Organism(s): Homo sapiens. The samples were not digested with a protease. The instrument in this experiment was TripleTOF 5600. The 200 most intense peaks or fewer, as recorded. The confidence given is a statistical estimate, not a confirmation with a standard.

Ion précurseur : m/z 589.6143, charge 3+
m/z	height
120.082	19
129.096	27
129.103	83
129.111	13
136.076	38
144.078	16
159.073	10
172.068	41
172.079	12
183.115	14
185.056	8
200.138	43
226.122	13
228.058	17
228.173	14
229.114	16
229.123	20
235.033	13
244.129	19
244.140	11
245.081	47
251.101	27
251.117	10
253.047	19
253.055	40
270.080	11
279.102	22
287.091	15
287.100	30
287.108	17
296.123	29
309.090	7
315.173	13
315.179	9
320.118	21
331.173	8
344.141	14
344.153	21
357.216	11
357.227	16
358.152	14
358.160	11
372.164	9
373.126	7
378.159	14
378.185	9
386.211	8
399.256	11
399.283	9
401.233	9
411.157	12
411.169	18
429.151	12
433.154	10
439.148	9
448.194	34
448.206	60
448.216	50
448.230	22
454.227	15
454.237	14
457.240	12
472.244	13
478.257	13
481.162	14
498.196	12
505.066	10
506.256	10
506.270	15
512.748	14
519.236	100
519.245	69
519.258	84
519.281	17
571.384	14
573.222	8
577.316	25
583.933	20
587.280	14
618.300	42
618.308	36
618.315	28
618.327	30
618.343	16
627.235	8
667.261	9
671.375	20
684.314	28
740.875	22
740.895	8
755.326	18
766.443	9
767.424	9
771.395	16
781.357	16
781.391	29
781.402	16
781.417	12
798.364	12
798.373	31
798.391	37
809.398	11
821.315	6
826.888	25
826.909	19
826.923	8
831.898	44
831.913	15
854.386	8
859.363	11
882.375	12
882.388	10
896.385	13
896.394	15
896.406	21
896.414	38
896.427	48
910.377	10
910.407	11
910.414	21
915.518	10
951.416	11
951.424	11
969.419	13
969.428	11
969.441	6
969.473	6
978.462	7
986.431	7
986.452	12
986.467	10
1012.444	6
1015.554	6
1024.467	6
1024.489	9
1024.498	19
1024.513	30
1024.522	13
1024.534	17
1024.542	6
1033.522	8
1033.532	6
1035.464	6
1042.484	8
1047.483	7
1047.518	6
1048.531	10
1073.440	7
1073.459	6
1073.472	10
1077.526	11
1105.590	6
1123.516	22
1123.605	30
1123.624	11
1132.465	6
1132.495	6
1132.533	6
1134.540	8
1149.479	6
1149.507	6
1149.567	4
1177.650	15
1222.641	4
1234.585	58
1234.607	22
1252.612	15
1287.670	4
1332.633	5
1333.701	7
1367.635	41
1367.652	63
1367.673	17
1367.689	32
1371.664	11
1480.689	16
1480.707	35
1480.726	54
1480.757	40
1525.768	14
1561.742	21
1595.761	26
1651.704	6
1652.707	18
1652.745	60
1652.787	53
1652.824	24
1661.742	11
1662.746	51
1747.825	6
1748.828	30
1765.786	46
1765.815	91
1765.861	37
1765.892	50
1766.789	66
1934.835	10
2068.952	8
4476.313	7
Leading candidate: NGDLDEVKDYVAKGED (99%)
Precursor mass error: +11.6 ppm
Share of listed intensity explained: 26%
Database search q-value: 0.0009
Species: Homo sapiens
Measured neutral mass: 1765.821 Da
Residues the ladder does not order: G14-D16
Marked peaks:
y3 320.12
y4 448.21
y5 519.25
y6 618.31
y7 781.36
y8 896.39
y9 1024.50
y9^2 512.75
y10 1123.61
y11 1252.61
y12 1367.64
y12^2 684.31
y13 1480.73
y13^2 740.88
y14 1595.76
y14^2 798.37
y15 1652.75
y15^2 826.89
b2 172.07
b3 287.10
b9 986.45
b10 1149.51
y2-H2O 245.08
y5-H2O^2 251.12
y10-H2O 1105.59
y11-H2O 1234.59
y11-NH3^2 618.30
b3-NH3 270.08
b5-NH3 498.20
b6-NH3 627.24
b8-NH3 854.39
b9-NH3 969.42
b10-NH3 1132.50
a2 144.08
parent-NH3^3 583.93
int(DLD) 344.14
int(EVK) 357.22
int(LDE) 358.16
int(AKGE) 386.21
int(DEVK) 472.24
int(VKDY) 506.26
imm. Y 136.08